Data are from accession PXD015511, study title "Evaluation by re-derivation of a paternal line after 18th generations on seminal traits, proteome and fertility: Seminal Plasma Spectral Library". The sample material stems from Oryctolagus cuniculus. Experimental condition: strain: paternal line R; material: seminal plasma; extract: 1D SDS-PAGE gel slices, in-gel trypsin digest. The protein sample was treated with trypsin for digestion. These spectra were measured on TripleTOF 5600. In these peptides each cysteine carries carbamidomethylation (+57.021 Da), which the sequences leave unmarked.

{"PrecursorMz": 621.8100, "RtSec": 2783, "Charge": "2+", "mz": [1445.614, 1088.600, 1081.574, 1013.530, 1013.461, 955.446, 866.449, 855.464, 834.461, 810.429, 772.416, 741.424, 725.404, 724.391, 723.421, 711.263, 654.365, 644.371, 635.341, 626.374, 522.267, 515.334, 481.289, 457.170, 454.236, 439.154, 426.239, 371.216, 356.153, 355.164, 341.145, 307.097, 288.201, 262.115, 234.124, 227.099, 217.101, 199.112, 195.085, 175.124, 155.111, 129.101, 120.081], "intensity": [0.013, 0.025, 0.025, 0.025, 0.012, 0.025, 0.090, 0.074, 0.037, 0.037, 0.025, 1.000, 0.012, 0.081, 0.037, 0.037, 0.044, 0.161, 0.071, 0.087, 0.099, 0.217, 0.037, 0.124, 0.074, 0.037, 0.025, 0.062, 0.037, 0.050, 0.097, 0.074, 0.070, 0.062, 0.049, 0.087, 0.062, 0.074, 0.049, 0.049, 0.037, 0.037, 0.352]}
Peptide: [Gln->pyro-Glu]-QEFNPENLIR
Match confidence: very high
Molecular formula: C55H83N15O18 | Cleavages seen: 5 of 9 | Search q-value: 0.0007
Peak identities: 288.20 (y2); 515.33 (y4); 644.37 (y5); 741.42 (y6); 371.22 (y6^2+); 855.46 (y7); 723.42 (y6-18); 724.39 (y6-17); 711.26 (b6-17); 341.15 (internal NPE); 120.08 (imm F)